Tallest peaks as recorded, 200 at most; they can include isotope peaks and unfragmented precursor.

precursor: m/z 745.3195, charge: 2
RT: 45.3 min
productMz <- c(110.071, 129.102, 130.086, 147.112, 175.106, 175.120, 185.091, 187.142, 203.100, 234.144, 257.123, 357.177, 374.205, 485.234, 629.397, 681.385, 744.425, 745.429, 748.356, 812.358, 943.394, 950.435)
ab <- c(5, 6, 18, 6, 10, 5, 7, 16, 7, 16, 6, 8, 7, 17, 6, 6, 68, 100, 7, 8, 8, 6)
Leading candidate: TTTGDAMGM(ox)NM(ox)ISK
Conf.: 0.85
Next best: anything else, probability 0.15
Mods: oxidation on M9 and oxidation on M11
Elemental formula: C57H100N16O24S3
Calculated mass: 1488.6259 Da
Error: -0.9 ppm
Explained intensity: 29%
Residues whose order the peaks leave open: T3-A6, G8-I12
Ion assignments: 129.102 is y(1)-H2O | 130.086 is y(1)-NH3 | 147.112 is y(1) | 175.106 is a(2) | 185.091 is b(2)-H2O | 203.100 is b(2) | 234.144 is y(2) | 748.356 is y(7)-CH4SO | 812.358 is y(7) | 943.394 is y(8) | 950.435 is y(9)-CH4SO

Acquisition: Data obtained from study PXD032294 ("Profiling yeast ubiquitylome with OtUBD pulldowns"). The sample derives from Saccharomyces cerevisiae. Experimental condition: material: whole cell lysate, affinity pulldown eluate; medium: YPD; time: mid-exponential phase. The digest was prepared with trypsin. The peptides were measured on Q Exactive.